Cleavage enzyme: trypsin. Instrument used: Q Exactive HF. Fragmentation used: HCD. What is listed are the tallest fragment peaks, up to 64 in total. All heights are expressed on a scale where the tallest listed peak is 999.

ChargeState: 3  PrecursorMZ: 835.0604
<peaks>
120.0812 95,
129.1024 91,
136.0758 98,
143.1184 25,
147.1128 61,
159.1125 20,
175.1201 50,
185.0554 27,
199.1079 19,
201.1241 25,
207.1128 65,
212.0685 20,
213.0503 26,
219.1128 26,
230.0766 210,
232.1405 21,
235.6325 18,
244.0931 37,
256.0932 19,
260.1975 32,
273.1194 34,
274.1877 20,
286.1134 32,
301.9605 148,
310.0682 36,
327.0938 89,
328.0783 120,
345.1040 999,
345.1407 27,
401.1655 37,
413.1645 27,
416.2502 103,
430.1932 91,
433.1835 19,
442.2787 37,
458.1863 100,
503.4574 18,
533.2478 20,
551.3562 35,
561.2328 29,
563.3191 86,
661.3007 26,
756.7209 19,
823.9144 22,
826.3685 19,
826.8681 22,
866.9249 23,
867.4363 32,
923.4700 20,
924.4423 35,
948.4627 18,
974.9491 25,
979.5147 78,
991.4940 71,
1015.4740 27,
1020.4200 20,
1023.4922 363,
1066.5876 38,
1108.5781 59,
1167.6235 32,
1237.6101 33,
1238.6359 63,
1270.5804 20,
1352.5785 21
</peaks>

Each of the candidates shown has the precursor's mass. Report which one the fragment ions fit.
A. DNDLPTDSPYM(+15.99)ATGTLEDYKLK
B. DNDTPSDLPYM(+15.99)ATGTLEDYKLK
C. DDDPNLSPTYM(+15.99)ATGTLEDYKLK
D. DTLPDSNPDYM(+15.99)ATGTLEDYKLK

Answer A: DNDLPTDSPYM(+15.99)ATGTLEDYKLK.

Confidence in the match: 0.99
Peak annotations:
  129.1024 y_1-H2O
  136.0758 imm(Y)
  147.1128 y_1
  199.1079 int. PT
  212.0685 b_2-H2O
  213.0503 b_2-NH3
  230.0766 b_2
  260.1975 y_2
  327.0938 b_3-H2O
  328.0783 b_3-NH3
  345.1040 b_3
  401.1655 int. PTDS
  430.1932 a_4
  458.1863 b_4
  551.3562 y_4
  866.9249 y_15^2
  924.4423 y_16^2
  991.4940 y_18-CH4SO^2
  1023.4922 y_18^2
  1066.5876 y_9
  1167.6235 y_10